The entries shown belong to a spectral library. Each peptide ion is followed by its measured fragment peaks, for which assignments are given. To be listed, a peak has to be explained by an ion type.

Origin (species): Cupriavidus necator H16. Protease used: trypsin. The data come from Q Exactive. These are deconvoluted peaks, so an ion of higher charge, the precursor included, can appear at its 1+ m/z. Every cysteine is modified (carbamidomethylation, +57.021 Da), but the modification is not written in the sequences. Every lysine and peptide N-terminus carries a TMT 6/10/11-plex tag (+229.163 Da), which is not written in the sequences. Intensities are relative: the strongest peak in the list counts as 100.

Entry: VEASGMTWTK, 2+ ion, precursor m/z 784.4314
* 1567.862=100 [prec]
* 1239.626=6 [y9]
* 1192.597=3 [b9]
* 1110.588=4 [y8]
* 1091.543=2 [b8]
* 1039.547=5 [y7]
* 952.516=4 [y6]
* 905.464=6 [b7]
* 804.413=4 [b6]
* 776.416=4 [a6]
* 764.455=3 [y4]
* 673.375=4 [b5]
* 663.404=5 [y3]
* 616.356=3 [b4]
* 529.320=5 [b3]
* 501.325=2 [a3]
* 477.326=7 [y2]
* 458.283=12 [b2]
* 430.288=3 [a2]
* 376.278=23 [y1]
* 329.241=11 [b1]
* 301.246=10 [a1]
* 230.172=62 [intact tag]
* 159.093=4 [imm(W)]
P(correct): 99%

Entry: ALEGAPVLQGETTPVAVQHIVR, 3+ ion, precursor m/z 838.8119
* 1534.840=5 [y14]
* 1517.810=3 [y14-NH3]
* 1406.777=19 [y13]
* 1349.760=5 [y12]
* 1294.716=3 [b11]
* 1220.714=16 [y11]
* 1165.682=9 [b10]
* 1119.666=12 [y10]
* 1108.659=5 [b9]
* 1018.618=81 [y9]
* 1001.590=3 [y9-NH3]
* 980.600=23 [b8]
* 921.566=6 [y8]
* 867.517=66 [b7]
* 822.498=20 [y7]
* 768.449=25 [b6]
* 751.461=9 [y6]
* 671.395=100 [b5]
* 652.388=12 [y5]
* 643.401=14 [a5]
* 632.354=4 [PVAVQH internal]
* 600.358=22 [b4]
* 543.336=10 [b3]
* 524.333=7 [y4]
* 495.295=3 [PVLQG internal]
* 438.273=3 [PVLQ internal]
* 414.293=8 [b2]
* 387.274=3 [y3]
* 386.297=2 [a2]
* 315.132=5 [QGE internal]
* 310.214=3 [PVL internal]
* 301.209=8 [b1]
* 299.173=3 [LQG internal]
* 297.121=2 [QGE-H2O internal]
* 274.188=3 [y2]
* 273.214=2 [a1]
* 268.167=6 [APV internal]
* 242.151=7 [LQ internal]
* 230.171=14 [intact tag]
* 197.130=13 [PV internal]
* 187.072=3 [EG internal]
* 186.089=4 [QG internal]
* 175.120=12 [y1]
* 169.135=18 [PV-CO internal]
* 159.078=2 [EG-CO internal]
* 110.072=5 [imm(H)]
* 102.056=3 [imm(E)]
* 101.072=8 [imm(Q)]
P(correct): 99%